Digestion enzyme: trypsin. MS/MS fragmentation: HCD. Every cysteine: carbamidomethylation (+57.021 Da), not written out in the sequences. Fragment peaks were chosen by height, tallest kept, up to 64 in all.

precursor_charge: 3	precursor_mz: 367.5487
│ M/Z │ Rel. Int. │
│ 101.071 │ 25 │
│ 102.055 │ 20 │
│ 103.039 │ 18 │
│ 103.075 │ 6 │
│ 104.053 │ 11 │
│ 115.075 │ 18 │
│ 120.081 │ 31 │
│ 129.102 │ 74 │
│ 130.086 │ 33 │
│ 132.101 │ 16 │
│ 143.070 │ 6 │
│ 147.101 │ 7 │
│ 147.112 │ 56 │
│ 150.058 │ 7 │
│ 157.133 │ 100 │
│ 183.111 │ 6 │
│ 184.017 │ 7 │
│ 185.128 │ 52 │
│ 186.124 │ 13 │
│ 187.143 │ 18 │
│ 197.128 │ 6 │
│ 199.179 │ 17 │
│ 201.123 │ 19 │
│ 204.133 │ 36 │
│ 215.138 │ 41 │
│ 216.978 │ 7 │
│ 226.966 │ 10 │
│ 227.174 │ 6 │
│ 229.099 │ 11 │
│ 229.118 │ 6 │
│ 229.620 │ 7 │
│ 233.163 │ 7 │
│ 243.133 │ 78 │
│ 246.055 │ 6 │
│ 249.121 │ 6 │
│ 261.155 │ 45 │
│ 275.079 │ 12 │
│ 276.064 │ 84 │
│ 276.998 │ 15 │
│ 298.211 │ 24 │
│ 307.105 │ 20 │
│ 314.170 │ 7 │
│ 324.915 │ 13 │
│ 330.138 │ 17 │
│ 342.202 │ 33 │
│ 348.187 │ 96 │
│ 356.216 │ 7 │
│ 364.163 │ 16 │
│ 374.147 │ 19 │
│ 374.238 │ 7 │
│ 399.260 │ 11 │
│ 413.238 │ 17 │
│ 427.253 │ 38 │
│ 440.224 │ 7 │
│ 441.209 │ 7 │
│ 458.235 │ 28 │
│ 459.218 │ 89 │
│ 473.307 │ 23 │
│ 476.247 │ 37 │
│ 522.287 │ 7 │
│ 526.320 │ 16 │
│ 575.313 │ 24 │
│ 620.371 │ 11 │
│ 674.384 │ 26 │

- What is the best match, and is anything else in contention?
  ALLEVVQSGGK
Est. probability: 99%

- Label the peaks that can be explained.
  imm Q 101.071; imm E 102.055; y1-H2O 129.102; y1-NH3 130.086; y1 147.112; a2 157.133; b2 185.128; y2-H2O 186.124; int LL-CO 199.179; int EV-CO 201.123; y2 204.133; int LE-CO 215.138; int LL 227.174; int EV 229.118; y5-H2O 2+ 229.620; int LE 243.133; y3 261.155; b3 298.211; int QSGG 330.138; int LEV 342.202; y4 348.187; int LLE 356.216; a4 399.260; b4 427.253; y5-H2O 458.235; y5-NH3 459.218; y5 476.247; b5 526.320; y6 575.313; y7 674.384

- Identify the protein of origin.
  Proteasome subunit alpha-type 8 (PSMA8, Q8TAA3), residues 202 to 212 (not unique: other genes encoding it, 1).